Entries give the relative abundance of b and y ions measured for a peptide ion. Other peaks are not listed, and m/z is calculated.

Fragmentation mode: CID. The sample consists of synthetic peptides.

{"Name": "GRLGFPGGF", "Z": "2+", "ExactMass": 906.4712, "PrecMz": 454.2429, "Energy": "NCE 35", "mz_array": [166.0863, 192.6213, 214.1299, 223.1077, 266.1555, 280.1292, 314.6819, 327.2139, 343.1927, 371.7034, 377.1819, 384.2354, 524.2504, 531.3038, 581.2719, 628.3566, 685.3780, 694.3559, 742.3995], "intensity_array": [198, 1, 19, 93, 3, 38, 34, 14, 7, 138, 989, 32, 35, 999, 16, 38, 135, 42, 299], "ann": ["y1", "b4++", "b2", "y2", "b5++", "y3", "b6++", "b3", "b7++", "b8++", "y4", "b4", "y5", "b5", "y6", "b6", "b7", "y7", "b8"]}

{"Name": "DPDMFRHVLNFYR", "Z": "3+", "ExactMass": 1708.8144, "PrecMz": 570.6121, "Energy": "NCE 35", "mz_array": [175.1190, 213.0870, 243.1290, 300.1505, 328.1139, 338.1823, 381.6656, 406.2267, 450.1951, 459.1544, 485.2507, 552.8067, 556.2713, 599.2936, 606.2228, 613.2928, 626.3409, 686.8270, 691.8611, 712.3777, 749.3746, 762.3239, 768.3586, 797.9010, 811.4461, 899.3829, 948.5050, 998.4512, 1111.5353, 1372.6466], "intensity_array": [40, 105, 19, 15, 168, 37, 20, 45, 290, 51, 148, 478, 344, 486, 21, 51, 315, 43, 999, 753, 776, 40, 62, 24, 128, 175, 20, 10, 4, 1], "ann": ["y1", "b2", "y3++", "y4++", "b3", "y2", "b6++", "y6++", "b7++", "b4", "y3", "y8++", "b9++", "y4", "b5", "b10++", "y9++", "b11++", "y10++", "y5", "y11++", "b6", "b12++", "y12++", "y6", "b7", "y7", "b8", "b9", "b11"]}

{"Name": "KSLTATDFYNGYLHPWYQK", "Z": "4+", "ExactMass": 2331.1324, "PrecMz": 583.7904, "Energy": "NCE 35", "mz_array": [165.1128, 216.1343, 219.6210, 251.1552, 275.1714, 301.6790, 312.6606, 324.5081, 329.2183, 359.1925, 361.1870, 429.7165, 430.2660, 432.7267, 435.8840, 438.2347, 486.2585, 490.2385, 501.3031, 514.2584, 539.2612, 567.7902, 570.2825, 571.2798, 577.6036, 596.3009, 599.7906, 602.3508, 624.3140, 632.3090, 653.3224, 681.3223, 686.6634, 706.3424, 717.3777, 721.3668, 729.3495, 734.8541, 735.3531, 806.3937, 808.3882, 858.4257, 864.4462, 865.9017, 916.4255, 951.9441, 971.5098, 1002.4680, 1027.5095, 1029.4915, 1059.0100, 1102.5260, 1134.5731, 1191.5946, 1198.5739], "intensity_array": [1, 3, 1, 7, 4, 49, 6, 5, 22, 57, 39, 30, 94, 165, 231, 13, 130, 360, 139, 156, 418, 63, 42, 295, 8, 406, 22, 74, 12, 10, 811, 31, 18, 22, 290, 44, 43, 999, 999, 16, 296, 24, 248, 198, 17, 5, 4, 5, 55, 11, 1, 1, 1, 1, 1], "ann": ["b3++", "b2", "y3++", "b5++", "y2", "b6++", "y4++", "y7+++", "b3", "b7++", "y5++", "y6++", "b4", "b8++", "y10+++", "y3", "y7++", "y11+++", "b5", "b9++", "y12+++", "y8++", "b15+++", "b10++", "y13+++", "y9++", "b11++", "b6", "y4", "b16+++", "y10++", "b12++", "b17+++", "y17+++", "b7", "y5", "b18+++", "y11++", "y18+++", "b14++", "y12++", "y6", "b8", "y13++", "y14++", "y15++", "y7", "y16++", "b9", "b17++", "y17++", "y18++", "y8", "y9", "b11"]}

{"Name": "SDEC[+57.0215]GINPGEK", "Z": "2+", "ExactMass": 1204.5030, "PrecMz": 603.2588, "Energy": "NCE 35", "mz_array": [203.0663, 276.1554, 329.1819, 332.1089, 333.1768, 430.2296, 437.7080, 492.1395, 502.2293, 544.2725, 549.1609, 559.7428, 657.3566, 662.2450, 714.3781, 776.2880, 873.3407, 874.4088, 930.3622, 1003.4513, 1059.4048, 1118.4783], "intensity_array": [58, 20, 25, 89, 31, 674, 54, 179, 280, 999, 93, 30, 121, 385, 560, 286, 14, 333, 24, 52, 69, 1], "ann": ["b2", "y2", "y6++", "b3", "y3", "y4", "y8++", "b4", "y9++", "y5", "b5", "y10++", "y6", "b6", "y7", "b7", "b8", "y8", "b9", "y9", "b10", "y10"]}

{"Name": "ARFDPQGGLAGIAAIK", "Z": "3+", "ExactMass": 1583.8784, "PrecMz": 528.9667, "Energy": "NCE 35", "mz_array": [166.1206, 188.1106, 228.1455, 245.6241, 258.1812, 260.1969, 294.1505, 322.2105, 331.2340, 358.1797, 375.2139, 378.7525, 386.6905, 402.2711, 407.2633, 415.2012, 435.7740, 471.7432, 490.2408, 499.8033, 507.2618, 515.3552, 535.7725, 548.3297, 572.3766, 587.2936, 592.3146, 627.8331, 643.4138, 663.3517, 679.3774, 715.3522, 719.8937, 756.4978, 757.4279, 772.3737, 813.5193, 829.3951, 870.5407, 942.4792, 1013.5163, 1070.5377, 1183.6218, 1254.6589, 1325.6960], "intensity_array": [1, 1, 6, 1, 3, 35, 12, 36, 84, 103, 2, 46, 56, 77, 39, 100, 44, 999, 75, 29, 898, 89, 32, 109, 789, 8, 83, 274, 420, 109, 14, 82, 346, 36, 14, 26, 37, 67, 77, 27, 1, 3, 1, 1, 1], "ann": ["y3++", "b3++", "b2", "b4++", "y5++", "y2", "b5++", "y7++", "y3", "b6++", "b3", "y8++", "b7++", "y4", "y9++", "b8++", "y10++", "b9++", "b4", "y11++", "b10++", "y5", "b11++", "y12++", "y6", "b5", "b12++", "b13++", "y7", "b14++", "y14++", "b6", "b15++", "y8", "y15++", "b7", "y9", "b8", "y10", "b9", "b10", "b11", "b12", "b13", "b14"]}

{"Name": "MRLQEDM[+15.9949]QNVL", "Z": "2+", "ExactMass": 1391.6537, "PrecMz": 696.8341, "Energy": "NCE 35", "mz_array": [231.1703, 288.1489, 345.2133, 387.1842, 401.2329, 460.7019, 473.2718, 524.7311, 529.2915, 581.7526, 620.3073, 631.2868, 631.3139, 658.3341, 735.3342, 773.3610, 864.3768, 920.3964, 992.4354, 1048.4551, 1105.5194, 1162.4979, 1261.5664, 1261.6205], "intensity_array": [6, 18, 4, 1, 6, 3, 5, 6, 41, 141, 12, 999, 999, 40, 10, 22, 12, 23, 4, 26, 19, 27, 2, 2], "ann": ["y2", "b2", "y3", "b6++", "b3", "b7++", "y4", "b8++", "b4", "b9++", "y5", "b10++", "y10++", "b5", "y6", "b6", "y7", "b7", "y8", "b8", "y9", "b9", "b10", "y10"]}

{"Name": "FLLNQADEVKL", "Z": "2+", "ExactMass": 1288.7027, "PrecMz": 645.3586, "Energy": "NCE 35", "mz_array": [260.1969, 261.1598, 302.1711, 359.2653, 374.2438, 401.7189, 458.7404, 488.2867, 488.3079, 515.2824, 571.8244, 603.3348, 616.3453, 674.3719, 687.3824, 802.4094, 802.4305, 916.4734, 931.4520, 1029.5575, 1030.5204, 1142.6416, 1158.6154], "intensity_array": [519, 510, 2, 163, 134, 11, 16, 231, 231, 341, 138, 250, 157, 354, 71, 373, 373, 806, 122, 960, 999, 28, 20], "ann": ["y2", "b2", "y5++", "y3", "b3", "y7++", "y8++", "b4", "y4", "y9++", "y10++", "y5", "b5", "y6", "b6", "b7", "y7", "y8", "b8", "y9", "b9", "y10", "b10"]}

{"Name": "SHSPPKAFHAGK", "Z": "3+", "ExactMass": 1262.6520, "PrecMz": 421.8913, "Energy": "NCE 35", "mz_array": [147.1128, 204.1343, 225.0982, 253.6215, 275.1714, 312.1302, 315.6715, 317.6690, 353.1876, 379.7190, 409.1830, 412.2303, 428.2454, 476.7718, 495.2512, 506.2358, 520.2878, 530.7698, 559.2805, 559.2987, 630.3358, 634.3307, 705.3679, 758.4308, 855.4835], "intensity_array": [5, 18, 554, 10, 77, 136, 219, 30, 30, 6, 8, 141, 42, 455, 41, 37, 999, 20, 197, 197, 196, 54, 3, 17, 43], "ann": ["y1", "y2", "b2", "b5++", "y3", "b3", "y6++", "b6++", "b7++", "y7++", "b4", "y4", "y8++", "y9++", "b9++", "b5", "y10++", "b10++", "b11++", "y5", "y6", "b6", "b7", "y7", "y8"]}

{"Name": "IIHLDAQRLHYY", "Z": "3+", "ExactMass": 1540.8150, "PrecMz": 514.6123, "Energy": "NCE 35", "mz_array": [182.0812, 227.1754, 239.1628, 298.1474, 332.1949, 345.1445, 364.2343, 396.2242, 474.2747, 475.7458, 477.3184, 482.2034, 530.8167, 533.2593, 589.8013, 592.3453, 595.2875, 599.3462, 658.3307, 663.3824, 680.8779, 714.8727, 751.3886, 791.4410, 879.4471, 947.5421, 950.4843, 1060.6262, 1065.5112, 1178.5953], "intensity_array": [66, 63, 4, 2, 1, 129, 82, 1, 23, 209, 211, 12, 25, 68, 203, 66, 20, 252, 999, 9, 126, 84, 21, 4, 3, 1, 7, 19, 18, 4], "ann": ["y1", "b2", "b4++", "y4++", "b6++", "y2", "b3", "b7++", "b8++", "y7++", "b4", "y3", "b9++", "y8++", "y9++", "b5", "y4", "b10++", "y10++", "b6", "b11++", "y11++", "y5", "b7", "y6", "b8", "y7", "b9", "y8", "y9"]}

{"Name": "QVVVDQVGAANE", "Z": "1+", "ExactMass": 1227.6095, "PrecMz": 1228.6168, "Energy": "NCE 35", "mz_array": [404.1776, 426.2711, 461.1991, 541.2980, 560.2675, 669.3566, 688.3260, 768.4250, 803.3530, 825.4465, 896.4836, 902.4214, 967.5208, 1001.4898, 1081.5636, 1100.5582], "intensity_array": [1, 30, 31, 120, 120, 212, 151, 576, 199, 118, 527, 142, 999, 145, 474, 14], "ann": ["y4", "b4", "y5", "b5", "y6", "b6", "y7", "b7", "y8", "b8", "b9", "y9", "b10", "y10", "b11", "y11"]}